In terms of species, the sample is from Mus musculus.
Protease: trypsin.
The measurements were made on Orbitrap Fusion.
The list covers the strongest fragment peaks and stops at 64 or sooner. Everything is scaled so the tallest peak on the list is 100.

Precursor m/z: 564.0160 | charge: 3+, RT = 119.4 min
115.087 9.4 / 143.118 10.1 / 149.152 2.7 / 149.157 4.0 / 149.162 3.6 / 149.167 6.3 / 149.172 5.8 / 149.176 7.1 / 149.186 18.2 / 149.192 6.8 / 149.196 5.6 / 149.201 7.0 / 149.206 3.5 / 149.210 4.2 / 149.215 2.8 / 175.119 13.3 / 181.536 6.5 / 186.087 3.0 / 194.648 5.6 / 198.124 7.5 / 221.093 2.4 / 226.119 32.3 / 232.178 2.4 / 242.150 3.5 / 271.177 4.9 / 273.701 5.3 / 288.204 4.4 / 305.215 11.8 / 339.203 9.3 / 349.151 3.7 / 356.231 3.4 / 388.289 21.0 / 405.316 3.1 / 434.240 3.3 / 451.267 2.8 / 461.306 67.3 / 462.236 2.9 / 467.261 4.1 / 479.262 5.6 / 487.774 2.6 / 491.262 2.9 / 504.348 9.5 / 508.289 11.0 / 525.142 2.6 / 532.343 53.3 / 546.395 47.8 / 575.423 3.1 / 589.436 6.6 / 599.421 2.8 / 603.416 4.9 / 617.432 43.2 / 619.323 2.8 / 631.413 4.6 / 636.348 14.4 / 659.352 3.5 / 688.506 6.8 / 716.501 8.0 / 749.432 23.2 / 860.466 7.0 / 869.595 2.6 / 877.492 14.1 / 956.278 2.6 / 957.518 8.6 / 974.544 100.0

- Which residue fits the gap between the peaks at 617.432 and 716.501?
  The gap comes to 99.069. The residue that fits is valine (V), residue mass 99.068.

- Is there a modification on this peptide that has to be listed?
  Reportable modification: yes; a TMTpro tag on K2.

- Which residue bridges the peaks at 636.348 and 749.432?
  A difference of 113.084 is observed; it matches leucine or isoleucine (L/I), residue mass 113.084.

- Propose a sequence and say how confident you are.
  IK(+304.21)AVPQLQGYLR [very high]

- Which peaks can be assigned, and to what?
  y1 at 175.12, internal QG at 186.09, internal PQ-CO at 198.12, internal GY at 221.09, internal PQ at 226.12, internal QL at 242.15, y2-NH3 at 271.18, b2++ at 273.70, y2 at 288.20, tag ion at 305.22, internal PQL at 339.20, internal QGY at 349.15, y3-NH3 at 434.24, y3 at 451.27, internal LQGY at 462.24, internal PQLQ at 467.26, y8-NH3++ at 479.26, y8++ at 487.77, y4-NH3 at 491.26, internal K(+304.21)A at 504.35, y4 at 508.29, b2 at 546.40, a3 at 589.44, b3-H2O at 599.42, internal K(+304.21)AV at 603.42, b3 at 617.43, y5-NH3 at 619.32, y5 at 636.35, a4 at 688.51, b4 at 716.50, y6 at 749.43, y7-NH3 at 860.47, y7 at 877.49, y8-NH3 at 957.52, y8 at 974.54

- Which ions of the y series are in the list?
  y1, y2, y3, y4, y5, y6, y7 and y8.

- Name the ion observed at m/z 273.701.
  mz=273.701; ion=b2++; description=the first 2 residues (IK), charge 2+